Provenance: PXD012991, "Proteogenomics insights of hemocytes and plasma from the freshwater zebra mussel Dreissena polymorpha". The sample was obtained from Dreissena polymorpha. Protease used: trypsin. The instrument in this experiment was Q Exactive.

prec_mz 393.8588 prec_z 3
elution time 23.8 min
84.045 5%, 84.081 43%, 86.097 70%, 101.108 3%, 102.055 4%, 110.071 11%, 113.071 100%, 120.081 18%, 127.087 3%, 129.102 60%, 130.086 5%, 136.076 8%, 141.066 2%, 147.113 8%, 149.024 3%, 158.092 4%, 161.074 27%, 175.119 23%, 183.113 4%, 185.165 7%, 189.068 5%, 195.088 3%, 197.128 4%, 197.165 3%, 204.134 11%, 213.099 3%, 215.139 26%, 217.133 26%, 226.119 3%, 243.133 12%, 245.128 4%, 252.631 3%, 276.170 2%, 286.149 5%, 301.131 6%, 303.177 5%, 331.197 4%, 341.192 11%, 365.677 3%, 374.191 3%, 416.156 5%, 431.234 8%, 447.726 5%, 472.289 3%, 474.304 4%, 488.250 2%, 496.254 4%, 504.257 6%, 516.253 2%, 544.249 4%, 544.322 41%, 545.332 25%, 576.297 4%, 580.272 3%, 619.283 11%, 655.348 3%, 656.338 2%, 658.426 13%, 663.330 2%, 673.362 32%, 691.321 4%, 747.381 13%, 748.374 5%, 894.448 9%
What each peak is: 147.113: y1 +K | 204.134: y2 +G | 341.192: y3 +H | 504.257: y4 +Y | 252.631: y4 2+ | 619.283: y5 +D | 747.381: y6 +K | 374.191: y6 2+ | 894.448: y7 +F | 447.726: y7 2+ | 496.254: y8 2+ +P | 189.068: b2 +GM | 129.102: y1-H2O | 130.086: y1-NH3 | 365.677: y6-NH3 2+ | 161.074: a2 | 416.156: int. DYH | 488.250: int. PFKD | 544.249: int. KDYH | 84.081: imm. K-NH3 | 101.108: imm. K | 110.071: imm. H | 120.081: imm. F | 136.076: imm. Y
Best candidate: GMPFKDYHGK (0.99)
Chemical formula: C54H78N14O14S
Theoretical neutral mass: 1178.5543 Da
Error: +0.3 ppm
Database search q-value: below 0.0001
Organism: Dreissena polymorpha
Observed mass: 1178.555 Da
Order taken from the database: G1-M2